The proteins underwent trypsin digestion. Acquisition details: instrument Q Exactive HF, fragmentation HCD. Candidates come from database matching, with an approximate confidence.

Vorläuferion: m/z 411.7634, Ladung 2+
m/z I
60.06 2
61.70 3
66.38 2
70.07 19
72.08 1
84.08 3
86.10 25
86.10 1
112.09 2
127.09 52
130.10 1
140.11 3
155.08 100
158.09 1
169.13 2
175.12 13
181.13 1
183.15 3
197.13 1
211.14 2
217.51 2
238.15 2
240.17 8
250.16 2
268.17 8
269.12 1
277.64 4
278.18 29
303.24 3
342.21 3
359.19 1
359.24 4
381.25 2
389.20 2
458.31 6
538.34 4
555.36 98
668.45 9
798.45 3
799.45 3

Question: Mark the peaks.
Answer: 175.12 (y(1) +R), 359.24 (y(2) +K[Propionyl]), 458.31 (y(3) +V), 555.36 (y(4) +P), 278.18 (y(4)²⁺), 668.45 (y(5) +L), 155.08 (b(2) +GP), 268.17 (b(3) +L), 158.09 (y(1)-NH3), 342.21 (y(2)-NH3), 538.34 (y(4)-NH3), 250.16 (b(3)-H2O), 127.09 (a(2)), 240.17 (a(3)), 169.13 (internal PV-CO), 183.15 (internal PL-CO), 197.13 (internal PV), 211.14 (internal PL), 381.25 (internal PVK[Propionyl]), 70.07 (immonium P), 72.08 (immonium V), 86.10 (immonium L/I), 112.09 (immonium R-NH3)

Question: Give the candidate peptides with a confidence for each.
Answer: GPLPVK[Propionyl]R
Match confidence: 0.90

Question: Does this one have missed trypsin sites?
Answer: No missed sites.